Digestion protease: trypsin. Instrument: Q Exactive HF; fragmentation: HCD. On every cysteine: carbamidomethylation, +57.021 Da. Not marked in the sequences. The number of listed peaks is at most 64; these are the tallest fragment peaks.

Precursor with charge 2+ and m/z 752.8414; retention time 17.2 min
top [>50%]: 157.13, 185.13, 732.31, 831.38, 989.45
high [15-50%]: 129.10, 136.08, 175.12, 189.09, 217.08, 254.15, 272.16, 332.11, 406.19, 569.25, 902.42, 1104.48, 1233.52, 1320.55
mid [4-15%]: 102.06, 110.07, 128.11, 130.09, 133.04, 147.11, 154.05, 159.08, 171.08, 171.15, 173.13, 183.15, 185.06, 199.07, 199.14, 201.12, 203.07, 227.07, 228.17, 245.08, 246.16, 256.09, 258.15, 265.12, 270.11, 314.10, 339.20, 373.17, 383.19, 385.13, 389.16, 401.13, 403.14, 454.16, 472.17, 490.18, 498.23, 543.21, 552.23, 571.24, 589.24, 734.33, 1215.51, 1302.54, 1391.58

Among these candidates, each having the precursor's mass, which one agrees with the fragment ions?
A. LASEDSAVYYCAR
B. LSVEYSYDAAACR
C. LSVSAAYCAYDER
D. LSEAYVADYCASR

Choose A, LASEDSAVYYCAR. In terms of matched b and y ions, the counts are 13 for A, 4 for B, 3 for C and 4 for D.

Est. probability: 99%
Labelled peaks:
| m/z | ion |
|---|---|
| 102.06 | imm E |
| 133.04 | imm C(cam) |
| 136.08 | imm Y |
| 157.13 | a2 |
| 159.08 | int(AS) |
| 175.12 | y1 |
| 185.06 | int(DS-H2O) |
| 185.13 | b2 |
| 189.09 | int(SE-CO) |
| 199.07 | int(SE-H2O) |
| 203.07 | int(DS) |
| 217.08 | int(SE) |
| 227.07 | int(ED-H2O) |
| 245.08 | int(ED) |
| 246.16 | y2 |
| 254.15 | b3-H2O |
| 258.15 | int(SAV) |
| 272.16 | b3 |
| 314.10 | int(SED-H2O) |
| 332.11 | int(SED) |
| 373.17 | int(DSAV) |
| 383.19 | b4-H2O |
| 389.16 | y3-NH3 |
| 403.14 | int(ASED) |
| 406.19 | y3 |
| 552.23 | y4-NH3 |
| 569.25 | y4 |
| 732.31 | y5 |
| 831.38 | y6 |
| 902.42 | y7 |
| 989.45 | y8 |
| 1104.48 | y9 |
| 1215.51 | y10-H2O |
| 1233.52 | y10 |
| 1302.54 | y11-H2O |
| 1320.55 | y11 |